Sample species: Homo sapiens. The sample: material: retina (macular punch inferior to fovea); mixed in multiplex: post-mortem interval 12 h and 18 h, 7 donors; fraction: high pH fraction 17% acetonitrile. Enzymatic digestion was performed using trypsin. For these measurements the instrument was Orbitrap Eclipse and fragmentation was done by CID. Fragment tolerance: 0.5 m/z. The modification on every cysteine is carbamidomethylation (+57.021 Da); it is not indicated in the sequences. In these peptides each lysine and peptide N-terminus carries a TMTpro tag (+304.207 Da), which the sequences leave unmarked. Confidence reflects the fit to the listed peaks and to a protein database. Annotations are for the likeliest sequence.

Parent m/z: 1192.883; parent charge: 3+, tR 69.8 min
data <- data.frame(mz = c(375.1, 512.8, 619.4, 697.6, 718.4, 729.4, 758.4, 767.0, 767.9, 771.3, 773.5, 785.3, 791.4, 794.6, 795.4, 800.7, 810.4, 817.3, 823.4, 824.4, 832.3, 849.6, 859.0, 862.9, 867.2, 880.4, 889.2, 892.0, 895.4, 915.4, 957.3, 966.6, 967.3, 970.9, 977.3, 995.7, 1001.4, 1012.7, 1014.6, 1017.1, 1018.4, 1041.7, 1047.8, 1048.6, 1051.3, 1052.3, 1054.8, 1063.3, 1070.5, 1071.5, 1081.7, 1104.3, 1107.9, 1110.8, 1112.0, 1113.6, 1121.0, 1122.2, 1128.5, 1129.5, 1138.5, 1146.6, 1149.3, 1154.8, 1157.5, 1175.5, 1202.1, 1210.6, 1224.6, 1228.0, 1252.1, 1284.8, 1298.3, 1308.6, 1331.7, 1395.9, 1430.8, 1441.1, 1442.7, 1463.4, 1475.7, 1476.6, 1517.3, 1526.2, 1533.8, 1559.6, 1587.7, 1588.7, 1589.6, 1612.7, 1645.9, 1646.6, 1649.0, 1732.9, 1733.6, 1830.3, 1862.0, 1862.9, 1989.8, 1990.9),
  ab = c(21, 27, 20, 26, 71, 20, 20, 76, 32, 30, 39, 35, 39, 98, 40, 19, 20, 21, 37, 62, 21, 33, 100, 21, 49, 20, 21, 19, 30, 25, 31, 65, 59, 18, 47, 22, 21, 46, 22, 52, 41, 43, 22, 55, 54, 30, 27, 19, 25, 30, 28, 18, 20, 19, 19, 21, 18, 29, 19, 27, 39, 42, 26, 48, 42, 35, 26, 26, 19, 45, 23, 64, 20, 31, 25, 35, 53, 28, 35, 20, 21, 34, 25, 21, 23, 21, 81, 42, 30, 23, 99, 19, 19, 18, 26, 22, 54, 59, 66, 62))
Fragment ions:
m/z 375.1: y3+ +SLR
m/z 619.4: y5+ +ED
m/z 718.4: y6+ +V
m/z 817.3: y7+ +V
m/z 1047.8: y9+ +TE
m/z 1587.7: y14+
m/z 794.6: y14++
m/z 966.6: y17++ +SEQ
m/z 1051.3: y19++ +GI
m/z 791.4: b4+
m/z 1146.6: b7+ +PEE
m/z 1475.7: b10+ +AEE
m/z 1645.9: b12+ +GI
m/z 1732.9: b13+ +S
m/z 1862.0: b14+ +E
m/z 1989.8: b15+ +Q
m/z 995.7: b15++
m/z 1128.5: b7-H2O+
m/z 1588.7: y14+ isotope
m/z 1862.9: b14+ isotope
m/z 1990.9: b15+ isotope
Rank 1: EEVEPEEAEEGISEQPCPADTEVVEDSLR
Certainty: 90%
Chemical formula: C142[13C]7H235N35[15N]2O62S; Calculated monoisotopic mass: 3575.6270 Da; Bonds covered: 12 of 28; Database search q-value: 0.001; From protein: Thioredoxin-related transmembrane protein 4 (TMX4, Q9H1E5); Protein positions: 310-338; Stretches of unproven order: E1-E4, P5-E7, A8-E10, G11-I12, P16-D20, T21-E22, E25-D26, S27-R29